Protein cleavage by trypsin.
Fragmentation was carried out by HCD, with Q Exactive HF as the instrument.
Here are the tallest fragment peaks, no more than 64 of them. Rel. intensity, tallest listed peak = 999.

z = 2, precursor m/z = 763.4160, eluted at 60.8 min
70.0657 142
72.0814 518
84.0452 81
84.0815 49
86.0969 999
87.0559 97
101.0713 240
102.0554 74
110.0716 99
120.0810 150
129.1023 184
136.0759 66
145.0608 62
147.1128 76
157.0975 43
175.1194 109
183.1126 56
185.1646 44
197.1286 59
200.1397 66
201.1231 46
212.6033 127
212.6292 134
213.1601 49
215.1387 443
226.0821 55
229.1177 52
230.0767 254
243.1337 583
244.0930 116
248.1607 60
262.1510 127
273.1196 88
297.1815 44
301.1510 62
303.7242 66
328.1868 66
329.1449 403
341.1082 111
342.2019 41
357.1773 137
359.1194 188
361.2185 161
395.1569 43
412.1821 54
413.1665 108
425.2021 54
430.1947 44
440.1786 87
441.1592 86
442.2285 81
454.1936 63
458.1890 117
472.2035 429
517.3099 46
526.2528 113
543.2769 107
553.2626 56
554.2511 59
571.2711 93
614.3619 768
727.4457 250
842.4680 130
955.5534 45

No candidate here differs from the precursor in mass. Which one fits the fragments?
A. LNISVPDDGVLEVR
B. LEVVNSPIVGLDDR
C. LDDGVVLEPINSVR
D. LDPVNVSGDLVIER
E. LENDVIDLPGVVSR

The answer is LENDVIDLPGVVSR, option E. Matched fragment ions of the b and y series: 1 for A, 4 for B, 3 for C, 2 for D and 12 for E.

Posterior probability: 0.99
Peak identities: 70.0657 = imm P; 72.0814 = imm V; 84.0452 = imm E-H2O; 86.0969 = imm L/I; 87.0559 = imm N; 102.0554 = imm E; 129.1023 = int. GV-CO; 157.0975 = int. GV; 175.1194 = y1; 185.1646 = int. VI-CO; 201.1231 = int. ID-CO; 213.1601 = int. VI; 215.1387 = a2; 226.0821 = int. EN-H2O; 229.1177 = int. ID; 230.0767 = int. ND; 243.1337 = b2; 244.0930 = int. EN; 262.1510 = y2; 328.1868 = int. DVI; 329.1449 = int. NDV; 341.1082 = int. END-H2O; 342.2019 = int. IDL; 357.1773 = b3; 359.1194 = int. END; 361.2185 = y3; 442.2285 = int. NDVI; 454.1936 = b4-H2O; 458.1890 = int. ENDV; 472.2035 = b4; 517.3099 = y5; 543.2769 = a5; 553.2626 = b5-H2O; 554.2511 = b5-NH3; 571.2711 = b5; 614.3619 = y6; 727.4457 = y7; 842.4680 = y8; 955.5534 = y9